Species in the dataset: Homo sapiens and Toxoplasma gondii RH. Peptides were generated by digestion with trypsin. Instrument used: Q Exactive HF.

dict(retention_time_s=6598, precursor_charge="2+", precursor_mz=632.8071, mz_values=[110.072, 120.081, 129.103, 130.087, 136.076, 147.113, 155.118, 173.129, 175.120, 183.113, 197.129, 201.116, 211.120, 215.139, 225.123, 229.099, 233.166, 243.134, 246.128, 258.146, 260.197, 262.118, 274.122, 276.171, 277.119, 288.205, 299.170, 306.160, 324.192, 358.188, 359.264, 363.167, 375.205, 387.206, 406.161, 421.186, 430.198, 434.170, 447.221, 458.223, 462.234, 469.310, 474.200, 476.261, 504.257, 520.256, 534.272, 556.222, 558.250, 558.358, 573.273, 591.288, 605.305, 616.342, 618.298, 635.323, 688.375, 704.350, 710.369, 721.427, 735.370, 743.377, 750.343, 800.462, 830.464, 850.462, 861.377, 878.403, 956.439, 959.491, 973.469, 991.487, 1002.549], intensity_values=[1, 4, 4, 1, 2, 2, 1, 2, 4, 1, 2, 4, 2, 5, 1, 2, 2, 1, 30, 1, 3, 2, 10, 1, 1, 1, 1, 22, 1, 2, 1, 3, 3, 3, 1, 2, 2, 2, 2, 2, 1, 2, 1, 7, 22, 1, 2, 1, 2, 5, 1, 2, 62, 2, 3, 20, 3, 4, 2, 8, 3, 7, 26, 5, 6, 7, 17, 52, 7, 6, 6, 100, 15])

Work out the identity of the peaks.
y1+	175.120
int. TL-H2O	197.129
int. TL	215.139
a2+	246.128
b2+	274.122
y2+	306.160
b3+	387.206
y3+	421.186
int. IQDT	458.223
y4+	534.272
y5-NH3+	618.298
y5+	635.323
y6+	750.343
y7-NH3+	861.377
y7+	878.403
y8-H2O+	973.469
y8+	991.487

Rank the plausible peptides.
C(+57.02)IIQDTLDMR (99%)

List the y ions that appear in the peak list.
y1, y2, y3, y4, y5, y6, y7 and y8.

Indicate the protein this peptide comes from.
Eukaryotic translation intiation factor,putative (BN1205_077200, B6KAY7, Toxoplasma gondii), residues 717 to 726.

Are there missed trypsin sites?
None.